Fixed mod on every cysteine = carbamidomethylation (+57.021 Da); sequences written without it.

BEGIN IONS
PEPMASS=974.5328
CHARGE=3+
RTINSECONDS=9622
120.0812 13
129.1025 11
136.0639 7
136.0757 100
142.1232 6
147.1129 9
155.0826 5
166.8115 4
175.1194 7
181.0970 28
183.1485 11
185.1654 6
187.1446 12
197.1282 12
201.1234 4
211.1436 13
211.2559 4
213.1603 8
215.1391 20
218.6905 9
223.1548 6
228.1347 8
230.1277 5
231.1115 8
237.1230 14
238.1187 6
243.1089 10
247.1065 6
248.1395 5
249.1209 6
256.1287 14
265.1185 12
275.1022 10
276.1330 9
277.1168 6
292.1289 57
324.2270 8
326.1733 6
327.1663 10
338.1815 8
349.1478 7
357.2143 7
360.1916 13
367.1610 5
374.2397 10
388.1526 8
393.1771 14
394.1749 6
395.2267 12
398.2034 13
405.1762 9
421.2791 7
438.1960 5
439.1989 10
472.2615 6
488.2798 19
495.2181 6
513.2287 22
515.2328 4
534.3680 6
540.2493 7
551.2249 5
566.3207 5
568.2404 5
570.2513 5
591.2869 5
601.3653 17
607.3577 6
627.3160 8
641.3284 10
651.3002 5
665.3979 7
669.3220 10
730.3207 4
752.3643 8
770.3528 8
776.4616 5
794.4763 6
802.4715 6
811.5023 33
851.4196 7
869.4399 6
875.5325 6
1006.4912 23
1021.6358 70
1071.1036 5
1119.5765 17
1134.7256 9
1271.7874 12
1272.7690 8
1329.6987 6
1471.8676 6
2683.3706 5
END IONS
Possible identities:
  LTYQFEPGTAADGVTVHIPLPILNQVK (90%)
Formula: C135H213N33O39; Theoretical neutral mass: 2920.5698 Da; Error: +2.3 ppm; Matched intensity: 50%; Bond coverage: 9 of 26; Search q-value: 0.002; Protein's organism: Proteus mirabilis
Marked peaks: 120.08 (imm F), 129.10 (y1-H2O), 136.08 (imm Y), 147.11 (y1), 187.14 (a2), 197.13 (b2-H2O), 215.14 (b2), 238.12 (internal PGT-H2O), 256.13 (internal PGT), 324.23 (internal IPL), 327.17 (internal PGTA), 338.18 (internal TVH), 357.21 (y3-NH3), 360.19 (b3-H2O), 374.24 (y3), 393.18 (internal TYQ), 398.20 (internal PGTAA), 405.18 (internal QFE), 421.28 (internal IPLP), 439.20 (internal YQF), 488.28 (y4), 513.23 (internal PGTAAD), 534.37 (internal PLPIL), 540.25 (internal TYQF), 568.24 (internal YQFE), 601.37 (y5), 665.40 (internal PILNQV), 794.48 (y7-NH3), 811.50 (y7), 1021.64 (y9), 1134.73 (y10), 1271.79 (y11), 1329.70 (b25-H2O 2+)

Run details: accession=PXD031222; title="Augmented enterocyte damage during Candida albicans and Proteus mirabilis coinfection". The study covers Candida albicans and Proteus mirabilis HI4320. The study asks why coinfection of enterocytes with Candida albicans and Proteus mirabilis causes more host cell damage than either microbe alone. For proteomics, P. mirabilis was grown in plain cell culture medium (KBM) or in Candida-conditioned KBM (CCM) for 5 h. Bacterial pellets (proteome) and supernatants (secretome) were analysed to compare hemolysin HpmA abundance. Conditions of this sample: strain: HI4320; medium: KBM cell culture medium; treatment: none (unconditioned medium); time: 5 h. Digestion: trypsin. Instrument = Q Exactive HF.